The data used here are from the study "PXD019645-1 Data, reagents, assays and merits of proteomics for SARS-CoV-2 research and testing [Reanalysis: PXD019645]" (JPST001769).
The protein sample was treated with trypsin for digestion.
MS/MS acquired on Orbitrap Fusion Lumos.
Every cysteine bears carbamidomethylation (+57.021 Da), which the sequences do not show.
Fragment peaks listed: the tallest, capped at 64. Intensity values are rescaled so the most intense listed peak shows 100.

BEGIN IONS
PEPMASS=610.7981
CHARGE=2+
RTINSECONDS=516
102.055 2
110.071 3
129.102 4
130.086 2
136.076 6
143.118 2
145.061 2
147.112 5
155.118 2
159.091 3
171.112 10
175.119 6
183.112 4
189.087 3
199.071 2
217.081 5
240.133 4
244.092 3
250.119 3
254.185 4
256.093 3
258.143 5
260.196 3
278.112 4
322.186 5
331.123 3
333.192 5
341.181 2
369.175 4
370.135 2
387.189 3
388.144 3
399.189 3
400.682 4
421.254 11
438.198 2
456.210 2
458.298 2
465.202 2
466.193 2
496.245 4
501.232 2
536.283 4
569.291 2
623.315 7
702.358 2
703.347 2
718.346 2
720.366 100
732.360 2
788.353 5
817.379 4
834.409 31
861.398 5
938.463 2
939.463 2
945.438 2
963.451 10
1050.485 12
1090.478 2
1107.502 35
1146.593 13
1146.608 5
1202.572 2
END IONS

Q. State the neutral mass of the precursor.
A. 1219.582 Da, where the mass equals 2 times (m/z − 1.00728).

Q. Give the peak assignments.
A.
- 175.12: y1 +R
- 322.19: y2 +F
- 421.25: y3 +V
- 536.28: y4 +D
- 623.32: y5 +S
- 720.37: y6 +P
- 834.41: y7 +N
- 963.45: y8 +E
- 1050.49: y9 +S
- 1107.50: y10 +G
- 171.11: b2 +IG
- 258.14: b3 +S
- 387.19: b4 +E
- 501.23: b5 +N
- 702.36: y6-H2O
- 703.35: y6-NH3
- 817.38: y7-NH3
- 945.44: y8-H2O
- 1090.48: y10-NH3
- 240.13: b3-H2O
- 369.18: b4-H2O
- 143.12: a2
- 145.06: int(GS)
- 189.09: int(SE-CO)
- 199.07: int(SE-H2O)
- 217.08: int(SE)
- 244.09: int(EN)
- 331.12: int(SEN)
- 388.14: int(GSEN)
- 399.19: int(PSDV)
- 102.06: immonium E

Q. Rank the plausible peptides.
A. IGSENPSDVFR
Confidence: confident

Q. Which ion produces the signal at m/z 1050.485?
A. m/z 1050.485 is due to y9, that is, the last 9 residues (SENPSDVFR), charge 1+.

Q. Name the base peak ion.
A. Assignment for m/z 720.366: y6, i.e. the last 6 residues (PSDVFR), charge 1+.